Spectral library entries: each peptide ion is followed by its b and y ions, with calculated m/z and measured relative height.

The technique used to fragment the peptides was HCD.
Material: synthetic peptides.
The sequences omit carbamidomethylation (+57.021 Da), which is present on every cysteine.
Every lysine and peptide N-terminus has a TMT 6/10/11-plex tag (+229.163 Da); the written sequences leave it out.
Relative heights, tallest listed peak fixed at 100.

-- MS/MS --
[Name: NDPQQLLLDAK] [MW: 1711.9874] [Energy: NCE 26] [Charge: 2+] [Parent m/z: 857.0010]
Product m/z & INTENSITY & Ion \\
344.213 & 7 & b1 \\
376.276 & 8 & y1 \\
447.313 & 58 & y2 \\
459.240 & 100 & b2 \\
556.293 & 1 & b3 \\
562.340 & 12 & y3 \\
627.885 & 2 & y9++ \\
675.424 & 10 & y4 \\
684.351 & 4 & b4 \\
788.508 & 11 & y5 \\
812.410 & 7 & b5 \\
901.592 & 7 & y6 \\
925.494 & 9 & b6 \\
1029.651 & 3 & y7 \\
1038.578 & 9 & b7 \\
1151.662 & 8 & b8 \\
1254.762 & 67 & y9 \\
1266.689 & 37 & b9 \\
1337.726 & 5 & b10 \\
1369.789 & 4 & y10 \\

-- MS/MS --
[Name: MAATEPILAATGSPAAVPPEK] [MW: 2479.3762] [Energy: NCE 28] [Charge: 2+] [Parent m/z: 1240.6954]
Product m/z & INTENSITY & Ion \\
361.211 & 2 & b1 \\
376.276 & 5 & y1 \\
432.248 & 2 & b2 \\
503.285 & 4 & b3 \\
602.371 & 3 & y3 \\
604.333 & 4 & b4 \\
699.424 & 100 & y4 \\
733.375 & 19 & b5 \\
798.492 & 7 & y5 \\
869.529 & 3 & y6 \\
943.512 & 6 & b7 \\
1037.619 & 9 & y8 \\
1056.596 & 7 & b8 \\
1124.651 & 1 & y9 \\
1127.633 & 9 & b9 \\
1181.673 & 5 & y10 \\
1198.670 & 5 & b10 \\
1282.720 & 4 & y11 \\
1299.718 & 5 & b11 \\
1353.758 & 4 & y12 \\
1356.740 & 2 & b12 \\
1424.795 & 3 & y13 \\
1443.771 & 9 & b13 \\
1537.879 & 2 & y14 \\
1682.898 & 3 & b16 \\
1748.016 & 5 & y16 \\
1781.967 & 13 & b17 \\

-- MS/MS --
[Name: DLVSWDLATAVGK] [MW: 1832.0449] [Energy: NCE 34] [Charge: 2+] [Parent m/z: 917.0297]
Product m/z & INTENSITY & Ion \\
345.197 & 67 & b1 \\
376.276 & 33 & y1 \\
433.297 & 92 & y2 \\
458.281 & 75 & b2 \\
532.366 & 42 & y3 \\
557.350 & 100 & b3 \\
603.403 & 33 & y4 \\
644.382 & 50 & b4 \\
704.450 & 50 & y5 \\
775.488 & 42 & y6 \\
830.461 & 17 & b5 \\
888.572 & 58 & y7 \\
945.488 & 92 & b6 \\
1003.599 & 33 & y8 \\
1058.572 & 33 & b7 \\
1129.609 & 33 & b8 \\
1189.678 & 25 & y9 \\
1230.657 & 17 & b9 \\
1276.710 & 58 & y10 \\
1301.694 & 8 & b10 \\
1375.778 & 17 & y11 \\
1400.762 & 17 & b11 \\
1488.862 & 8 & y12 \\

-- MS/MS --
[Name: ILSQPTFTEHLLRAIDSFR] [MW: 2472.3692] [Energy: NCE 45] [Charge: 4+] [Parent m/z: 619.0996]
Product m/z & INTENSITY & Ion \\
175.119 & 46 & y1 \\
322.187 & 5 & y2 \\
343.254 & 100 & b1 \\
409.219 & 75 & y3 \\
409.903 & 1 & y10+++ \\
456.338 & 84 & b2 \\
489.280 & 3 & y8++ \\
524.246 & 6 & y4 \\
543.370 & 59 & b3 \\
545.822 & 6 & y9++ \\
614.352 & 19 & y10++ \\
637.330 & 4 & y5 \\
671.429 & 33 & b4 \\
678.873 & 6 & y11++ \\
708.367 & 17 & y6 \\
729.397 & 14 & y12++ \\
802.931 & 11 & y13++ \\
853.455 & 7 & y14++ \\
869.529 & 2 & b6 \\
901.981 & 3 & y15++ \\

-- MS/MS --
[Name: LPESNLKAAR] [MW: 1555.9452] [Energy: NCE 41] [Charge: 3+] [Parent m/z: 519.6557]
Product m/z & INTENSITY & Ion \\
175.119 & 49 & y1 \\
246.156 & 3 & y2 \\
317.193 & 5 & y3 \\
337.729 & 2 & y4++ \\
343.254 & 58 & b1 \\
394.271 & 4 & y5++ \\
440.307 & 1 & b2 \\
451.293 & 2 & y6++ \\
494.809 & 21 & y7++ \\
559.330 & 5 & y8++ \\
569.350 & 16 & b3 \\
607.856 & 100 & y9++ \\
620.887 & 15 & b7++ \\
656.382 & 14 & b4 \\
674.451 & 3 & y4 \\
691.924 & 8 & b9++ \\
770.425 & 12 & b5 \\
787.535 & 2 & y5 \\
901.578 & 3 & y6 \\
988.610 & 5 & y7 \\
1117.653 & 3 & y8 \\
1214.705 & 10 & y9 \\

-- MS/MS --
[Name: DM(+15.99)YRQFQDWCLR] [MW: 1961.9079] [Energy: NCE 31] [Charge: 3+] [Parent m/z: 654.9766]
Product m/z & INTENSITY & Ion \\
175.119 & 7 & y1 \\
345.197 & 5 & b1 \\
406.202 & 4 & b4++ \\
634.313 & 100 & y4 \\
665.308 & 16 & b8++ \\
736.349 & 2 & y10++ \\
749.340 & 5 & y5 \\
758.348 & 4 & b9++ \\
809.866 & 2 & y11++ \\
838.363 & 4 & b10++ \\
877.398 & 4 & y6 \\
1024.467 & 2 & y7 \\
1152.526 & 4 & y8 \\

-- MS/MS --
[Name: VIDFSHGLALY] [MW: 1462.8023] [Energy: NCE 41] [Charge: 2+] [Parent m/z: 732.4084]
Product m/z & INTENSITY & Ion \\
182.081 & 2 & y1 \\
295.165 & 2 & y2 \\
329.239 & 14 & b1 \\
442.323 & 7 & b2 \\
464.758 & 44 & b6++ \\
493.269 & 100 & b7++ \\
536.308 & 4 & y5 \\
549.811 & 7 & b8++ \\
557.350 & 49 & b3 \\
585.329 & 2 & b9++ \\
704.418 & 23 & b4 \\
791.450 & 61 & b5 \\
985.530 & 2 & b7 \\

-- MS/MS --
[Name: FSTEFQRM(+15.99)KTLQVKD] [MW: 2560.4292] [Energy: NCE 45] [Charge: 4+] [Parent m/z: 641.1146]
Product m/z & INTENSITY & Ion \\
134.045 & 4 & y1 \\
377.239 & 39 & b1 \\
464.271 & 37 & b2 \\
491.303 & 69 & y2 \\
563.298 & 12 & b7++ \\
565.318 & 38 & b3 \\
574.343 & 4 & y10+++ \\
590.371 & 39 & y3 \\
645.413 & 21 & y7++ \\
694.361 & 100 & b4 \\
718.430 & 27 & y4 \\
831.514 & 25 & y5 \\
841.429 & 30 & b5 \\
932.561 & 10 & y6 \\
969.488 & 18 & b6 \\
986.540 & 16 & b12++ \\
1093.106 & 10 & y14++ \\

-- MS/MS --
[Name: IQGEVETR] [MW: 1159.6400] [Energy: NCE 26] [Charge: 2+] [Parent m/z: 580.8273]
Product m/z & INTENSITY & Ion \\
175.119 & 12 & y1 \\
276.167 & 100 & y2 \\
343.254 & 12 & b1 \\
471.313 & 4 & b2 \\
504.278 & 17 & y4 \\
657.377 & 21 & b4 \\
690.342 & 4 & y6 \\
756.445 & 8 & b5 \\
818.400 & 17 & y7 \\
885.488 & 96 & b6 \\
986.536 & 8 & b7 \\

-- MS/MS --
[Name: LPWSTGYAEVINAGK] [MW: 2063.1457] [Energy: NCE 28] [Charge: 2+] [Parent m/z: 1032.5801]
Product m/z & INTENSITY & Ion \\
343.254 & 100 & b1 \\
376.276 & 12 & y1 \\
433.297 & 15 & y2 \\
440.307 & 3 & b2 \\
504.334 & 10 & y3 \\
618.377 & 18 & y4 \\
626.386 & 7 & b3 \\
713.418 & 6 & b4 \\
731.461 & 13 & y5 \\
814.466 & 5 & b5 \\
830.530 & 8 & y6 \\
861.457 & 30 & y14++ \\
871.488 & 3 & b6 \\
959.572 & 7 & y7 \\
1030.609 & 9 & y8 \\
1105.588 & 3 & b8 \\
1193.673 & 2 & y9 \\
1234.631 & 3 & b9 \\
1250.694 & 4 & y10 \\
1333.699 & 3 & b10 \\
1351.742 & 3 & y11 \\
1438.774 & 3 & y12 \\
1446.783 & 1 & b11 \\
1560.826 & 1 & b12 \\
1721.906 & 8 & y14 \\

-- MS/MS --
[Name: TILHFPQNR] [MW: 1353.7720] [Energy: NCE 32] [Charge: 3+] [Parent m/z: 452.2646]
Product m/z & INTENSITY & Ion \\
175.119 & 6 & y1 \\
257.640 & 8 & y4++ \\
289.162 & 2 & y2 \\
331.174 & 2 & y5++ \\
331.218 & 6 & b1 \\
347.726 & 19 & b4++ \\
399.704 & 2 & y6++ \\
417.220 & 6 & y3 \\
421.260 & 2 & b5++ \\
444.302 & 29 & b2 \\
514.273 & 89 & y4 \\
557.386 & 100 & b3 \\
661.342 & 26 & y5 \\
694.445 & 13 & b4 \\
798.401 & 5 & y6 \\
841.513 & 1 & b5 \\

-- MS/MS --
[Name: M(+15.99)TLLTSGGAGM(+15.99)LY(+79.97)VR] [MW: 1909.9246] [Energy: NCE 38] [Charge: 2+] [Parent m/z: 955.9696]
Product m/z & INTENSITY & Ion \\
175.119 & 100 & y1 \\
274.187 & 17 & y2 \\
377.206 & 38 & b1 \\
478.253 & 28 & b2 \\
517.217 & 14 & y3 \\
591.337 & 31 & b3 \\
630.301 & 19 & y4 \\
704.421 & 22 & b4 \\
805.469 & 8 & b5 \\
949.523 & 2 & b7 \\
1006.544 & 2 & b8 \\
1019.438 & 5 & y9 \\
1077.581 & 6 & b9 \\
1106.470 & 8 & y10 \\
1134.603 & 4 & b10 \\
1207.518 & 8 & y11 \\
1281.638 & 3 & b11 \\
1320.602 & 4 & y12 \\
1433.686 & 6 & y13 \\
1534.734 & 2 & y14 \\